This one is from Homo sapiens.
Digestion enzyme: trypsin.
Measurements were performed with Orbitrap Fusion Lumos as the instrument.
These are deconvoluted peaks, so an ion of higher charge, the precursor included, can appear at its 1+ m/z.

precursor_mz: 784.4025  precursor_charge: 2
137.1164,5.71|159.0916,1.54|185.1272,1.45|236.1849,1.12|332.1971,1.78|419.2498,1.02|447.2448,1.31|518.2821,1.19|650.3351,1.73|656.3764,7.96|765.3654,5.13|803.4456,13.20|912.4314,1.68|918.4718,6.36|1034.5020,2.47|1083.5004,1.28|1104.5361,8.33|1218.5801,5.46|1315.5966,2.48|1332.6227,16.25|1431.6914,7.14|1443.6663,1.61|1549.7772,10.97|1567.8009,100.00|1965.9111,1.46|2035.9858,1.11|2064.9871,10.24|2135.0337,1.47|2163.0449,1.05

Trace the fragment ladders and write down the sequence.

Since the precursor at m/z 784.4025 has charge 2+, its neutral mass is 1566.790 Da.

y ions read from the C-terminal end; the starting point is water plus a proton (19.018):
y1 185.1272: +166.1094 = R(+10.01)
y2 332.1971: +147.0699 = F
y ion 656.3764: +324.1793 = residues not identified by this step
y ion 803.4456: +147.0692 = F
y ion 918.4718: +115.0262 = D
y ion 1104.5361: +186.0643 = a gap, perhaps W, or A + D, or E + G
y ion 1218.5801: +114.0440 = N
y ion 1332.6227: +114.0426 = N
y ion 1431.6914: +99.0687 = V
Going from the last y ion to the whole peptide (MH+): 136.11 = K(+8.01)

b ions, from the N-terminus, starting at a proton (1.007):
b ion 236.1849: +235.1776 = residues not identified by this step
b ion 650.3351: +414.1502 = residues not identified by this step
b ion 765.3654: +115.0303 = D
b ion 912.4314: +147.0660 = F

From these steps alone: K(+8.01)VNN<186.0643>DF<324.1793>FR(+10.01).

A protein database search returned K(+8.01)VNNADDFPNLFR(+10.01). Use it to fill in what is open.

- AD: calculated 186.064, observed 186.0643
- PNL: calculated 324.180, observed 324.1793
Total: 1566.791 Da calculated, 1566.790 Da from the precursor.

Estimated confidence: 99%
Marked peaks:
y1 185.13
y2 332.20
y5 656.38
y6 803.45
y7 918.47
y9 1104.54
y10 1218.58
y11 1332.62
y12 1431.69
b2 236.18
b6 650.34
b7 765.37
b8 912.43
y11-17 1315.60
b4-17 447.24
b5-17 518.28
prec 1567.80